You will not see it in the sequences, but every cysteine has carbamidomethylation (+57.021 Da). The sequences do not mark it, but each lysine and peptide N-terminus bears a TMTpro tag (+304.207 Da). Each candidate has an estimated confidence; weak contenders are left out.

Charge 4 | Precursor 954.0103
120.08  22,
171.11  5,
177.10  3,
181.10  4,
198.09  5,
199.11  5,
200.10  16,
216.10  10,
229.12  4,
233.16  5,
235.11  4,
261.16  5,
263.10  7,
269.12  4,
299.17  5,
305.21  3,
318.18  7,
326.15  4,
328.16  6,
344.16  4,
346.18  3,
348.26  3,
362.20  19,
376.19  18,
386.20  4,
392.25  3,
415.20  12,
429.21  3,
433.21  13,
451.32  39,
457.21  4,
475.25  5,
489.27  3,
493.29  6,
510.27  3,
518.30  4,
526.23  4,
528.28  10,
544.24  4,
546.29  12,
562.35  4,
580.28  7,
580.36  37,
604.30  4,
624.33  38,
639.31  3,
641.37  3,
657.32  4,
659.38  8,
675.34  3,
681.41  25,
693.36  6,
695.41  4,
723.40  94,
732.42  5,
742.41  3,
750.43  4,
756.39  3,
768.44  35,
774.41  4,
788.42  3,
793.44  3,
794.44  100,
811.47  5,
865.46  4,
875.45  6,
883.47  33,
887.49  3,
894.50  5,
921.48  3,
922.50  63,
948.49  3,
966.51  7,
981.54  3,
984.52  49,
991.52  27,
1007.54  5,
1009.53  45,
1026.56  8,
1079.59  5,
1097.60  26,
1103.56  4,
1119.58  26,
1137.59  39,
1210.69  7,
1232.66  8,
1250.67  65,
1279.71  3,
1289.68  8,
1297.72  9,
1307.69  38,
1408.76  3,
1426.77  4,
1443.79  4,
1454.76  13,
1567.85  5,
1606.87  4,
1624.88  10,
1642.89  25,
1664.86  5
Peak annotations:
imm F 120.08
int(VA) 171.11
int(PT-H2O) 181.10
int(QS-H2O) 198.09
int(PT) 199.11
int(AQ) 200.10
int(QS) 216.10
int(ID) 229.12
int(FI-CO) 233.16
int(FS) 235.11
int(FI) 261.16
int(DF) 263.10
int(VAQ) 299.17
tag ion 305.21
int(IGF) 318.18
int(QSQ-H2O) 326.15
int(PTF-H2O) 328.16
int(QSQ) 344.16
int(PTF) 346.18
int(FID) 376.19
int(VAQS) 386.20
b_1 392.25
int(AQSQ) 415.20
int(GFID) 433.21
y_1 451.32
int(DFIV) 475.25
int(IDFI) 489.27
b_2 493.29
int(PTFSL) 546.29
y_2-H2O 562.35
y_2 580.36
b_3 624.33
int(PTFSLL) 659.38
y_3 681.41
a_4 695.41
b_4 723.40
y_4-H2O 750.43
y_4 768.44
b_5 794.44
y_5-H2O 865.46
y_5 883.47
a_6 894.50
b_6 922.50
y_6-H2O 966.51
a_7 981.54
y_6 984.52
b_7-H2O 991.52
b_7 1009.53
y_7-H2O 1079.59
y_7 1097.60
b_8-H2O 1119.58
b_8 1137.59
y_8 1210.69
b_9-H2O 1232.66
b_9 1250.67
y_9-H2O 1279.71
b_10-H2O 1289.68
y_9 1297.72
b_10 1307.69
y_10-H2O 1426.77
b_11 1454.76
b_12 1567.85
y_12-H2O 1624.88
y_12 1642.89
b_13-H2O 1664.86
Shortlist:
  STMVAQSQIGFIDFIVEPTFSLLTDSTEK, confident
Formula: C160[13C]14H276N34[15N]4O54S
Calculated monoisotopic mass: 3812.0091 Da
Mass error: +0.8 ppm
Share of listed intensity explained: 87%
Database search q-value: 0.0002
From protein: Phosphodiesterase (Pde1a, A0A8I5Y792)
Protein's organism: Rattus norvegicus
Stretches of unproven order: D13-E17, P18-F20

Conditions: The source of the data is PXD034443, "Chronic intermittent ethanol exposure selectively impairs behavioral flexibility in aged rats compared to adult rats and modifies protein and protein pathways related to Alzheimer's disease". Species: Rattus norvegicus. Recorded for this sample: material: hippocampus; time: aged (70 weeks old at start); tmt mix: ethanol gavage and water gavage rats; fraction: 10. Digestion protease: trypsin. The data come from Q Exactive HF.